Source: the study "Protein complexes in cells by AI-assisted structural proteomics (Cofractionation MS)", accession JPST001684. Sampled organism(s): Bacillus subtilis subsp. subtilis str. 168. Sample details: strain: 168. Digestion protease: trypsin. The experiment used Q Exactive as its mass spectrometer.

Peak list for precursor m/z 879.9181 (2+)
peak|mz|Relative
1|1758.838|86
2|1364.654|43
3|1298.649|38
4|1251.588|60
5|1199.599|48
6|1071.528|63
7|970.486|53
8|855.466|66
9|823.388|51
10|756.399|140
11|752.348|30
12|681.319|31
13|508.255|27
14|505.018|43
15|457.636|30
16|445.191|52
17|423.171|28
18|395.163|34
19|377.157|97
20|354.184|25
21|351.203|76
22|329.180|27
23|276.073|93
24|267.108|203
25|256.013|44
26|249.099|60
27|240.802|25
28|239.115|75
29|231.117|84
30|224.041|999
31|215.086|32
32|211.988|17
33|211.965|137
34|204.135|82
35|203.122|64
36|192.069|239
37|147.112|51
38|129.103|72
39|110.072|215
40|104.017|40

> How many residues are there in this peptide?
Length: 17 residues.

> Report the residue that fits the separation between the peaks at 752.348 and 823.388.
Observed 71.040, residue mass 71.037, matched to alanine (A).

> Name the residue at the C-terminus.
Lysine, symbol K.

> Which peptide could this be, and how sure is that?
HEQLEADIAAAGSDFGK
Posterior probability: 99%
Also possible: none in contention

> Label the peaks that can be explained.
imm. H 110.072
b2 267.108
b3-H2O 377.157
y2 204.135
y3 351.203
a2 239.115
y1-H2O 129.103
b2-H2O 249.099
y13 1251.588
y9 823.388
y1 147.112
y14 1364.654
b3 395.163
y7 681.319
y8 752.348
b4 508.255

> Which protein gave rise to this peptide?
Uncharacterized ABC transporter ATP-binding protein YfmR (yfmR, O06476), residues 579 to 595.

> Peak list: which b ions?
b2, b3 and b4.

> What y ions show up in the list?
y1, y2, y3, y7, y8, y9, y13 and y14.